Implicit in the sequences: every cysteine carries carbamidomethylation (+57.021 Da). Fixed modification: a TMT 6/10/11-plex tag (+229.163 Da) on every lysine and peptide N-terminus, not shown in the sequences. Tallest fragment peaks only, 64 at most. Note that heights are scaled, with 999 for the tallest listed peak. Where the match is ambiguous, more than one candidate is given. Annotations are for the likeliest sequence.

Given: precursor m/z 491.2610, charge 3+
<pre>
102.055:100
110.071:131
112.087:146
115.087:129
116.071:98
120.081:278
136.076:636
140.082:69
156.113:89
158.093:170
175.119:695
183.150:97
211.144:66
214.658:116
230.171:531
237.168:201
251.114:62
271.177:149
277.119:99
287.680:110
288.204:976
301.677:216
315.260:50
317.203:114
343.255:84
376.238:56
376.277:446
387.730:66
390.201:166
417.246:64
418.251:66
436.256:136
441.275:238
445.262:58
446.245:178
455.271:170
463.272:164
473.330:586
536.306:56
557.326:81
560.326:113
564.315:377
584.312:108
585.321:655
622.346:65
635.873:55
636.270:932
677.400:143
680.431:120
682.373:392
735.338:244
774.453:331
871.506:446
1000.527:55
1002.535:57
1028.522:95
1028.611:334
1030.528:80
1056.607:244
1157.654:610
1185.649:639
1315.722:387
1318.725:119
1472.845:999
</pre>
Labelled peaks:
m/z 376.277: y(1) +K
m/z 473.330: y(2) +P
m/z 237.168: y(2)²⁺
m/z 390.201: b(1) +C
m/z 636.270: b(3) +MD
m/z 735.338: b(4) +V
m/z 136.076: Y immonium
m/z 230.171: whole tag
Peptide: CMDVYTPK - almost certain
PTMs: only the fixed ones
Precursor mass error: -0.3 ppm
Intensity explained: 24%
Cleavages seen: 5 of 7
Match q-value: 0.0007
Neutral mass: 1470.761 Da

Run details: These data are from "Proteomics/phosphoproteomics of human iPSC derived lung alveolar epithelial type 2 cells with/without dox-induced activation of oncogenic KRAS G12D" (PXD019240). The sample was prepared from Homo sapiens. Sample details: strain: iPSC line with NKX2-1 GFP and SFTPC tdTomato reporters; material: iPSC-derived alveolar epithelial type 2 cells; genotype: doxycycline-inducible KRAS G12D in AAVS1; extract: whole proteome; tmt mix: doxycycline vs vehicle. Protein digestion was performed with trypsin. Spectrometer: Q Exactive HF-X. Processing: isotope clusters collapsed and converted to charge 1; other peaks left as measured.